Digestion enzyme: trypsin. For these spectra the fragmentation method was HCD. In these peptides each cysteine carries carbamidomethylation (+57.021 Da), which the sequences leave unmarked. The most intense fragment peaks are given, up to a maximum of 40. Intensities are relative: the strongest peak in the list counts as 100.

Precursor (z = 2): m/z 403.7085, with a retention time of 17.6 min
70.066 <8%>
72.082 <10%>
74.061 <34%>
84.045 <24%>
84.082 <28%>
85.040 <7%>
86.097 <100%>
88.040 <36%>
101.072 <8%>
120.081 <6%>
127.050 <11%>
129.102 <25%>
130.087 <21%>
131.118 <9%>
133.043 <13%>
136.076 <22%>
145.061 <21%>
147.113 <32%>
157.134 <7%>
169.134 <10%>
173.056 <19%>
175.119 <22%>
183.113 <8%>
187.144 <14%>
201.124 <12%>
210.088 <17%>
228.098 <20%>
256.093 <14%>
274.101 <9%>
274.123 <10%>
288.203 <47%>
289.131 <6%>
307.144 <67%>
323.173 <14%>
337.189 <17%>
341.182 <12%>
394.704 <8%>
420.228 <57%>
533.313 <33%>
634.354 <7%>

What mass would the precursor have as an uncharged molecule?
Evaluating 2 × (m/z − 1.00728) gives 805.402 Da.

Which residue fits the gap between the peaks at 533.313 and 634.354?
A residue mass of 101.048, that of threonine (T), matches the observed gap of 101.041.

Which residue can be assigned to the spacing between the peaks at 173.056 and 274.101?
Observed difference: 101.045. Matching residue: threonine (T). Residue mass: 101.048.

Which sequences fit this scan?
DGTLLCK (confident, 99%)

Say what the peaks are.
86.097 is L/I immonium; 307.144 is y2; 420.228 is y3; 88.040 is a1; 74.061 is T immonium; 533.313 is y4; 147.113 is y1; 84.082 is K-NH3 immonium; 129.102 is y1-H2O; 130.087 is y1-NH3; 145.061 is a2; 173.056 is b2; 337.189 is y6-H2O 2+; 256.093 is b3-H2O; 133.043 is C(cam) immonium; 274.123 is internal LC; 274.101 is b3; 394.704 is precursor-H2O 2+; 634.354 is y5; 289.131 is y2-H2O

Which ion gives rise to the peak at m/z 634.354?
mz=634.354; ion=y5; description=the last 5 residues (TLLCK), charge 1+

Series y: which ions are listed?
y1, y2, y3, y4 and y5.

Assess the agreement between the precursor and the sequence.
The computed m/z is 403.7075; the error is therefore +2.5 ppm.